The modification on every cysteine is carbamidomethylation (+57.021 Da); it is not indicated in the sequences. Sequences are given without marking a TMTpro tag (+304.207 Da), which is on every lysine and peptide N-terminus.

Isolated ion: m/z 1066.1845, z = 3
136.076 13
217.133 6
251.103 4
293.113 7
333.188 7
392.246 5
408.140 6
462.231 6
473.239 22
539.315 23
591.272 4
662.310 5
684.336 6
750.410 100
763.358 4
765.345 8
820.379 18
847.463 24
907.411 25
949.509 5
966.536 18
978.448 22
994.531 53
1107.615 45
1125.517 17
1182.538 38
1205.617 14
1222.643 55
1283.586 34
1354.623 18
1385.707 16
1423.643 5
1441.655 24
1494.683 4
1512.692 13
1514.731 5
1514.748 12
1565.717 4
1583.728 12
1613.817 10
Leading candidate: SFPNPFLDYEVAASATGFASGTAEETGR - high, 99%
PTMs: only the fixed ones; Chemical formula: C136[13C]7H211N33[15N]2O48; Calculated monoisotopic mass: 3195.5321 Da; Precursor error: -0.1 ppm; Explained intensity: 97%; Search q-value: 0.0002
Peak annotations:
750.410 → b4
1222.643 → b8
994.531 → b6
1107.615 → b7
1182.538 → y12
1283.586 → y13
907.411 → y9
847.463 → b5
1441.655 → y15
539.315 → b2
473.239 → PFLD internal
978.448 → y10
966.536 → a6
1354.623 → y14
820.379 → y8
1125.517 → y11
1385.707 → b9
1205.617 → b8-NH3
136.076 → imm(Y)
1512.692 → y16
1514.748 → b10
1583.728 → y17
1613.817 → b11
765.345 → PFLDYE internal
293.113 → YE internal
333.188 → y3
684.336 → PNPFLD internal
408.140 → DYE internal
462.231 → y4
1423.643 → y15-H2O
662.310 → y6
392.246 → b1
763.358 → y7
591.272 → y5
1494.683 → y16-H2O
1565.717 → y17-H2O

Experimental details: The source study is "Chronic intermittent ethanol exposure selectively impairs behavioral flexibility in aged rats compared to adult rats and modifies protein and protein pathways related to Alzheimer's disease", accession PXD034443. Sampled organism(s): Rattus norvegicus. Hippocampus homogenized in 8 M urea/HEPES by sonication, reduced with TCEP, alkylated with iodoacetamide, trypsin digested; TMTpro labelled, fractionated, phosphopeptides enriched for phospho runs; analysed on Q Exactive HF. Sample details: material: hippocampus; time: aged (70 weeks old at start); tmt mix: ethanol gavage and water gavage rats; fraction: 17. The protease here was trypsin. Data acquired on Q Exactive HF.